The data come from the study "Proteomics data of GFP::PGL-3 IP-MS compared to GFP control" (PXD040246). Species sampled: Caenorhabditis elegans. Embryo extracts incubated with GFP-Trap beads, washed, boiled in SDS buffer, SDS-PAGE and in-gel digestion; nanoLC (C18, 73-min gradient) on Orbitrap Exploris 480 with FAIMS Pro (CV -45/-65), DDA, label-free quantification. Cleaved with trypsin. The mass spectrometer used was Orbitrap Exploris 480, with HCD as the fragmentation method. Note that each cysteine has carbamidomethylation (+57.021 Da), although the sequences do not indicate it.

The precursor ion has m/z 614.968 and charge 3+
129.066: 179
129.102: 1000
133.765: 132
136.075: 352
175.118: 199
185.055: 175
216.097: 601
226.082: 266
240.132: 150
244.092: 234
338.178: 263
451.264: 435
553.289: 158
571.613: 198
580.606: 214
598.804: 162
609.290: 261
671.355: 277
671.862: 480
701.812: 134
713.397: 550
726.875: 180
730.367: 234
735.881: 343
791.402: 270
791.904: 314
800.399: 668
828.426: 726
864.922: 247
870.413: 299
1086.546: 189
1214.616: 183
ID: NEEEKQEKDVYLYR
Assignment confidence: confident
Runners-up: none
Intensity explained: 63%; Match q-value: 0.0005; Taxon: Caenorhabditis elegans
Ions assigned: y6 828.426, y12(2+) 800.399, a2 216.097, y5 713.397, y3 451.264, immonium Y 136.075, y11(2+) 735.881, y12-18(2+) isotope 791.904, y10(2+) 671.355, y12-18(2+) 791.402, b2-18 226.082, y2 338.178, precursor-17(3+) 609.290, y13(2+) 864.922, b2 244.092, y1 175.118, y11-18(2+) 726.875, y9-17(2+) 598.804